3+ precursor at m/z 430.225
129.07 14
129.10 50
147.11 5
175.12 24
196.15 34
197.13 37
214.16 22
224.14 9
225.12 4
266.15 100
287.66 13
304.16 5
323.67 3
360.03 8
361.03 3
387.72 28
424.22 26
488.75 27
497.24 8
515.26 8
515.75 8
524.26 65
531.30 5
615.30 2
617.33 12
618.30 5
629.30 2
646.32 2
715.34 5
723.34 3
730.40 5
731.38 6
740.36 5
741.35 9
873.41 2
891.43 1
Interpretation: QIASDKDARER
How sure: 99%
Modifications: none
Calculated mass: 1287.6531 Da
Backbone bonds with an ion: 7 of 10
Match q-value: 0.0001
Protein: Nuclear receptor corepressor 1 (Ncor1, Q60974)
Residues: 1956-1966
Species: Mus musculus
Residues the ladder does not order: Q1-I2, S4-D5, A8-R9
Annotation: 175.12 is y1, 214.16 is a2, 224.14 is b2-H2O, 225.12 is b2-NH3, 266.15 is y4^2, 304.16 is y2, 323.67 is y5^2, 387.72 is y6^2, 424.22 is precursor-H2O^3, 488.75 is y8^2, 497.24 is b5-H2O, 515.26 is y9-H2O^2, 515.75 is y9-NH3^2, 524.26 is y9^2, 531.30 is y4, 629.30 is y5-NH3, 646.32 is y5, 740.36 is b7-H2O, 741.35 is b7-NH3

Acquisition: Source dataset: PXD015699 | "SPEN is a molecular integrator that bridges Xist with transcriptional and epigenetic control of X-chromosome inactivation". The sample is from Mus musculus. Experimental condition: material: nuclear extract; extract: GFP-trap immunoprecipitate. Digestion protease: trypsin. Peptides were fragmented with HCD and the spectra were recorded on Q Exactive HF-X.